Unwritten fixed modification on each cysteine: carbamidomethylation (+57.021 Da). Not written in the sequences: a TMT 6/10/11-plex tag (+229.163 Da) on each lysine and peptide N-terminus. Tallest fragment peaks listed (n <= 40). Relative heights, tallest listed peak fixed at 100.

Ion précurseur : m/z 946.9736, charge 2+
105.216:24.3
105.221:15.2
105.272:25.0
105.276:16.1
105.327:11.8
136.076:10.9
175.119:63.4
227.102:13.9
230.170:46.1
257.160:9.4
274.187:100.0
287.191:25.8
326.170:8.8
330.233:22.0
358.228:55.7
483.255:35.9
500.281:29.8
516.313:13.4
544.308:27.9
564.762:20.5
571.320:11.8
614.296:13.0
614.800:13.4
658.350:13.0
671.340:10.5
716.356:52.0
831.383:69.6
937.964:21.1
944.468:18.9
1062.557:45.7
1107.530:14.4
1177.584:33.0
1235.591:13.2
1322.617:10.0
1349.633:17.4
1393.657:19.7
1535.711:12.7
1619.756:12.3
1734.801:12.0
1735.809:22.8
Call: GAWGDDLYQSAPEVR, very strong
Modified residues: only the fixed ones | Elemental formula: C81[13C]4H126N21[15N]O27 | Explained intensity: 82% | Cleavages seen: 12 of 14 | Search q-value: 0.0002 | Organism: Oceanidesulfovibrio marinus
Explained peaks: 136.076 imm. Y; 175.119 y1; 227.102 internal PE; 230.170 cleaved tag; 257.160 y2-NH3; 274.187 y2; 287.191 b1; 326.170 internal PEV; 330.233 a2; 358.228 b2; 483.255 y4-NH3; 500.281 y4; 516.313 a3; 544.308 b3; 571.320 y5; 658.350 y6; 716.356 b5; 831.383 b6; 937.964 precursor-H2O++; 944.468 b7; 1062.557 y9; 1107.530 b8; 1177.584 y10; 1235.591 b9; 1322.617 b10; 1349.633 y12; 1393.657 b11; 1535.711 y13; 1619.756 b13

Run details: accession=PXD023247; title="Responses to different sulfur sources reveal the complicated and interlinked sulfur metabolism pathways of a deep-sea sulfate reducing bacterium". The specimen is from Oceanidesulfovibrio marinus. The sample: run type: fraction series; strain: CS1; material: cells. Digest: trypsin. Instrument: Q Exactive Plus, HCD.